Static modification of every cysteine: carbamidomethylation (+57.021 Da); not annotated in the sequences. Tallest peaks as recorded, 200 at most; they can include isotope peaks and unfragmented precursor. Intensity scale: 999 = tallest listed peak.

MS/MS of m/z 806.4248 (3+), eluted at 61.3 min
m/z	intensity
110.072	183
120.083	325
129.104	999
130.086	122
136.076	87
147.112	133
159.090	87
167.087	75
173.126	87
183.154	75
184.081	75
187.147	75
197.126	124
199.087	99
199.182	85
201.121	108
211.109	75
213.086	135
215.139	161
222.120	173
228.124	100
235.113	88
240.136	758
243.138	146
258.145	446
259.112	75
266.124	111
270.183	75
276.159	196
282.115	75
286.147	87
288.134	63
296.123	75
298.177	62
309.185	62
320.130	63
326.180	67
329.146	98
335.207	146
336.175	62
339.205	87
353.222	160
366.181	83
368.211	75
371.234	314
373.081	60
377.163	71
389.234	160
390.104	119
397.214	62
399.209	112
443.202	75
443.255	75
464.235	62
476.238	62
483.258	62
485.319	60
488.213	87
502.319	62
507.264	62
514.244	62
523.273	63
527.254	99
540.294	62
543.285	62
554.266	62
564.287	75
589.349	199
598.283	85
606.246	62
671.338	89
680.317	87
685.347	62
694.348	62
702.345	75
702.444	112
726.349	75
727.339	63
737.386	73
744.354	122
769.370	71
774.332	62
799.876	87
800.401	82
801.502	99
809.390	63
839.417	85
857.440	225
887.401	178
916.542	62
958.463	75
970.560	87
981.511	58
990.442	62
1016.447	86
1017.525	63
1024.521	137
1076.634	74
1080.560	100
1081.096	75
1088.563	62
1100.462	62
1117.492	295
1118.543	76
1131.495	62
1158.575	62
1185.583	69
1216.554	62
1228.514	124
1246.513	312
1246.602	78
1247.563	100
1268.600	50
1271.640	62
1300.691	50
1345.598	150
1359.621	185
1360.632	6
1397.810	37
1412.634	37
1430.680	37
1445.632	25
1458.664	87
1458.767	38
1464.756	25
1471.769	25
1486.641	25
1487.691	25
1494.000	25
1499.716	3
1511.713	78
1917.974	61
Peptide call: EKIETELRDICNDVLSLLEK (probable, 90%)
Molecular formula: C103H177N27O37S; Calculated mass: 2416.2519 Da; Precursor error: +0.3 ppm; Bond coverage: 12 of 19; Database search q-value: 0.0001; From protein: Tyrosine 3-monooxygenase/tryptophan 5-monooxygenase activation protein zeta (YWHAZ, G1SDY5); Measured neutral mass: 2416.253 Da; Residues the ladder does not order: E1-K2, T5-C11
Identified fragments: y1 = 147.11, y2 = 276.16, y3 = 389.23, y4 = 502.32, y5 = 589.35, y6 = 702.44, y7 = 801.50, y8 = 916.54, y16 = 1917.97, y18++ = 1080.56, b2 = 258.15, b3 = 371.23, b11++ = 694.35, b16++ = 958.46, y1-NH3 = 130.09, b2-H2O = 240.14, b3-H2O = 353.22, b8-H2O = 981.51, b11-H2O++ = 685.35, b13-H2O++ = 799.88, precursor-H2O+++ = 800.40, CND internal = 390.10

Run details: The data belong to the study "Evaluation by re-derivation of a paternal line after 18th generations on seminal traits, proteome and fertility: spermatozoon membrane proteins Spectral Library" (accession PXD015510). Organism: Oryctolagus cuniculus cuniculus. Conditions of this sample: strain: paternal line R; material: spermatozoa. The digest was prepared with trypsin. Instrument: TripleTOF 5600.